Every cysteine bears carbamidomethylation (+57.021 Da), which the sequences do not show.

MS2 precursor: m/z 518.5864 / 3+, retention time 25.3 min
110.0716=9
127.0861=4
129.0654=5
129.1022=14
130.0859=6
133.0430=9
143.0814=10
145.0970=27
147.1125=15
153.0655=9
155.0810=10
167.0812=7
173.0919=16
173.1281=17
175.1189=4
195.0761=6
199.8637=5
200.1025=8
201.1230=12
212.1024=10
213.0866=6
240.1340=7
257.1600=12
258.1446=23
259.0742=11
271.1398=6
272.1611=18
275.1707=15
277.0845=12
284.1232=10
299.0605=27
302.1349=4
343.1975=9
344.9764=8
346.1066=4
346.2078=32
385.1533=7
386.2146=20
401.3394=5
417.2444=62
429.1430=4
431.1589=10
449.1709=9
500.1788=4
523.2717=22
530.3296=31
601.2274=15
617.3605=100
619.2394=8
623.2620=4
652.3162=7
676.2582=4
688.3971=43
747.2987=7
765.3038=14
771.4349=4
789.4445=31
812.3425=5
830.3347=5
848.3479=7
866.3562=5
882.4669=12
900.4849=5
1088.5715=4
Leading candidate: ATEM[Oxidation]STQTASLAAQK
Reliability: 99%
Molecular formula: C62H108N18O26S
Error: -1.9 ppm
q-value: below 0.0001
Measured neutral mass: 1552.737 Da
Interpreted peaks:
* 147.1125 = y1 +K
* 275.1707 = y2 +Q
* 346.2078 = y3 +A
* 417.2444 = y4 +A
* 530.3296 = y5 +L
* 617.3605 = y6 +S
* 688.3971 = y7 +A
* 789.4445 = y8 +T
* 173.0919 = b2 +AT
* 302.1349 = b3 +E
* 449.1709 = b4 +M[Oxidation]
* 765.3038 = b7 +STQ
* 866.3562 = b8 +T
* 129.1022 = y1-18
* 130.0859 = y1-17
* 257.1600 = y2-18
* 258.1446 = y2-17
* 771.4349 = y8-18
* 900.4849 = y9-17
* 155.0810 = b2-18
* 284.1232 = b3-18
* 431.1589 = b4-18
* 619.2394 = b6-18
* 747.2987 = b7-18
* 848.3479 = b8-18
* 145.0970 = a2
* 143.0814 = int. AA
* 173.1281 = int. SL-28
* 200.1025 = int. AQ
* 201.1230 = int. SL
* 259.0742 = int. EM[Oxidation]-18
* 271.1398 = int. AAQ
* 272.1611 = int. ASL
* 277.0845 = int. EM[Oxidation]
* 343.1975 = int. ASLA

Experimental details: Material from Schistosoma mansoni was analysed. The sample: material: esophageal fragment of adult worm; time: adult, 45 days after mouse infection. Peptides were produced with trypsin as the protease. Data acquired on Q Exactive HF.